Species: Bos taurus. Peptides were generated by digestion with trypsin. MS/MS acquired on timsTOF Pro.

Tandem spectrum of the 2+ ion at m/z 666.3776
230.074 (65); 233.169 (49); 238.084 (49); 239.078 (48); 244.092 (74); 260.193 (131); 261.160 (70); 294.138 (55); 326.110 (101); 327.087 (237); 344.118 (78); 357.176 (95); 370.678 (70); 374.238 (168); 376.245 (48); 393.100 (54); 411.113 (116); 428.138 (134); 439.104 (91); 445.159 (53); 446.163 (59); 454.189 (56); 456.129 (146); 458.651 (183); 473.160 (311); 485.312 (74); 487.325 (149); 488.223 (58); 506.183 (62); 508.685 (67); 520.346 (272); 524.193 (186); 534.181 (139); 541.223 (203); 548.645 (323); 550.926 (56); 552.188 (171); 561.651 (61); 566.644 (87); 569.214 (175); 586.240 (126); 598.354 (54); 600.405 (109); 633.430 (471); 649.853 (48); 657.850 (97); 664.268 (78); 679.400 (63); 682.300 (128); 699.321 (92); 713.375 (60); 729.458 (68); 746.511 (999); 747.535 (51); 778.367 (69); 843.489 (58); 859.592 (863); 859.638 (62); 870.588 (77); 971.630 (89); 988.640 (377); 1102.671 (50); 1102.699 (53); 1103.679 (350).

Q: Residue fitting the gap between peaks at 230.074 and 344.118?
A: The gap equals 114.044 and corresponds to asparagine (N), which has a residue mass of 114.043.

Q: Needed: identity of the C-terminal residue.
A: Lysine, symbol K.

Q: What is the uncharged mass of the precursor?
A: 1330.741 Da. Working: subtract the proton mass 1.00728 from the m/z, then multiply by 2.

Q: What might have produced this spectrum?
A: DNNELLLFILK
Estimated confidence: 99%

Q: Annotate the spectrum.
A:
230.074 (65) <b2>; 233.169 (49) <?>; 238.084 (49) <?>; 239.078 (48) <?>; 244.092 (74) <int. NE>; 260.193 (131) <y2>; 261.160 (70) <?>; 294.138 (55) <?>; 326.110 (101) <b3-18>; 327.087 (237) <b3-17>; 344.118 (78) <b3>; 357.176 (95) <int. NEL>; 370.678 (70) <?>; 374.238 (168) <int. LLF>; 376.245 (48) <?>; 393.100 (54) <?>; 411.113 (116) <?>; 428.138 (134) <?>; 439.104 (91) <?>; 445.159 (53) <?>; 446.163 (59) <?>; 454.189 (56) <?>; 456.129 (146) <b4-17>; 458.651 (183) <?>; 473.160 (311) <b4>; 485.312 (74) <?>; 487.325 (149) <int. LLLF>; 488.223 (58) <?>; 506.183 (62) <?>; 508.685 (67) <?>; 520.346 (272) <y4>; 524.193 (186) <?>; 534.181 (139) <?>; 541.223 (203) <?>; 548.645 (323) <?>; 550.926 (56) <?>; 552.188 (171) <?>; 561.651 (61) <?>; 566.644 (87) <?>; 569.214 (175) <b5-17>; 586.240 (126) <b5>; 598.354 (54) <?>; 600.405 (109) <?>; 633.430 (471) <y5>; 649.853 (48) <?>; 657.850 (97) <?>; 664.268 (78) <?>; 679.400 (63) <?>; 682.300 (128) <b6-17>; 699.321 (92) <b6>; 713.375 (60) <?>; 729.458 (68) <?>; 746.511 (999) <y6>; 747.535 (51) <?>; 778.367 (69) <?>; 843.489 (58) <?>; 859.592 (863) <y7>; 859.638 (62) <?>; 870.588 (77) <?>; 971.630 (89) <y8-17>; 988.640 (377) <y8>; 1102.671 (50) <?>; 1102.699 (53) <y9>; 1103.679 (350) <?>.

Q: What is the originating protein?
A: DNA replication licensing factor MCM2 (MCM2, A0AAA9RUK3), residues 860 to 870.